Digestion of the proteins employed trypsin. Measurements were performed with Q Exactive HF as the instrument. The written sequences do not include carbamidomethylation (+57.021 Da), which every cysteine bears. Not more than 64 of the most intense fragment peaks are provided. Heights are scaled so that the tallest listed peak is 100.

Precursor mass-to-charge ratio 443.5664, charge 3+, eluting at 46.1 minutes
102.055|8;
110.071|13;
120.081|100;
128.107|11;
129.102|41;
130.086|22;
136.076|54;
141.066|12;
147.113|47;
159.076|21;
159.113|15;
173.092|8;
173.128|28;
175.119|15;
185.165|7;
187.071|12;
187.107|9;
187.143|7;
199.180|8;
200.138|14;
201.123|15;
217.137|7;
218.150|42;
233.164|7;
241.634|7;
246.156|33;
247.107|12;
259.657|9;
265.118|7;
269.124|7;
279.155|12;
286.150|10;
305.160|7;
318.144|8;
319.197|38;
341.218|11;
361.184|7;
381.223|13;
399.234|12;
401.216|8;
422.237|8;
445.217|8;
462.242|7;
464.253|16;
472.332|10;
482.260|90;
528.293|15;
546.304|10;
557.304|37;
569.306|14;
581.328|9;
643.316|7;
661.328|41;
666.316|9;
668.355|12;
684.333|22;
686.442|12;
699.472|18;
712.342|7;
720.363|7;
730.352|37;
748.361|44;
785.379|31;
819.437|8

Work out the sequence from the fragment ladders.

Neutral mass 1327.677 Da (precursor m/z 443.5664, 3+).

y ladder as read from the C-terminus, with water plus a proton (19.018) as the base:
y1 147.113: +128.095 = K
y2 218.150: +71.037 = A
y3 319.197: +101.047 = T
y4 482.260: +163.063 = Y
y5 581.328: +99.068 = V
y6 668.355: +87.027 = S
Step from the final y ion to the whole peptide (MH+): 660.33 = residues not identified by this step

Reading from the N-terminal end, the b series starts at a proton (1.007):
b2 286.150: +285.143 = a gap that fits E + R, or V + W (order open)
b3 399.234: +113.084 = L/I
b4 546.304: +147.070 = F
b5 661.328: +115.024 = D
b6 748.361: +87.033 = S

From these steps alone: [285.143]LFDSVYTAK. Any L could be I.

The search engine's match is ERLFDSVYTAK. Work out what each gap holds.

Gap 285.143 -> ER (285.144)
Whole peptide: calculated 1327.677 Da, measured 1327.677.

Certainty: 99%
Peak annotations:
m/z 102.055: a1
m/z 120.081: Imm-F
m/z 129.102: y1-H2O
m/z 130.086: y1-NH3
m/z 136.076: Imm-Y
m/z 147.113: y1
m/z 159.113: internal SV-CO
m/z 173.092: internal TA
m/z 187.107: internal SV
m/z 200.138: y2-H2O
m/z 201.123: y2-NH3
m/z 218.150: y2
m/z 241.634: y4²⁺
m/z 247.107: internal YT-H2O
m/z 265.118: internal YT
m/z 269.124: b2-NH3
m/z 286.150: b2
m/z 319.197: y3
m/z 381.223: b3-H2O
m/z 399.234: b3
m/z 464.253: y4-H2O
m/z 482.260: y4
m/z 528.293: b4-H2O
m/z 546.304: b4
m/z 581.328: y5
m/z 643.316: b5-H2O
m/z 661.328: b5
m/z 668.355: y6
m/z 720.363: a6
m/z 730.352: b6-H2O
m/z 748.361: b6